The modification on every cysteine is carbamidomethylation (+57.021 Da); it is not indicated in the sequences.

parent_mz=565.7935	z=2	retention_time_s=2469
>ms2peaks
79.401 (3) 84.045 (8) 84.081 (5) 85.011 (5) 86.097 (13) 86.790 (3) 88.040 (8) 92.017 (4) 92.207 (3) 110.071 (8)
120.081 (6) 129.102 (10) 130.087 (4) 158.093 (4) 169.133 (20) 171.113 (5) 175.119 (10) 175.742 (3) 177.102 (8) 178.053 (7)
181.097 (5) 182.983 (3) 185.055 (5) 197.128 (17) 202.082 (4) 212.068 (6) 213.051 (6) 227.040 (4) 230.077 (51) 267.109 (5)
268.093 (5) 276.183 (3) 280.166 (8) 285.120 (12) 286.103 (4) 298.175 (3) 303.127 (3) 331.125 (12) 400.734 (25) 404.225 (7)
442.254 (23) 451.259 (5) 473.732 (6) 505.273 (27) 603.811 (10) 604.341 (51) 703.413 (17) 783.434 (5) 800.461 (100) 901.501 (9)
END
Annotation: 175.119 y1 +R | 404.225 y3 +TQ | 505.273 y4 +T | 604.341 y5 +V | 703.413 y6 +V | 800.461 y7 +P | 400.734 y7++ | 901.501 y8 +T | 451.259 y8++ | 230.077 b2 +DN | 331.125 b3 +T | 158.093 y1-NH3 | 783.434 y7-NH3 | 442.254 y8-H2O++ | 212.068 b2-H2O | 213.051 b2-NH3 | 88.040 a1 | 202.082 a2 | 303.127 a3 | 169.133 PV-CO internal | 197.128 PV internal | 280.166 TPV-H2O internal | 298.175 TPV internal | 84.045 immonium Q-NH3
Peptide matches:
1) DNTPVVTTQR | 0.99
Modifications: none
Error: -0.3 ppm
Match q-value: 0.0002
Measured neutral mass: 1129.572 Da

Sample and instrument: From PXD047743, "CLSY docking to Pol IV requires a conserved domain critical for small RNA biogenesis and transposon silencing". The analysed material came from Arabidopsis thaliana. Conditions of this sample: material: flowers, immunoprecipitated. For digestion, trypsin was used. Mass spectrometer used: Q Exactive.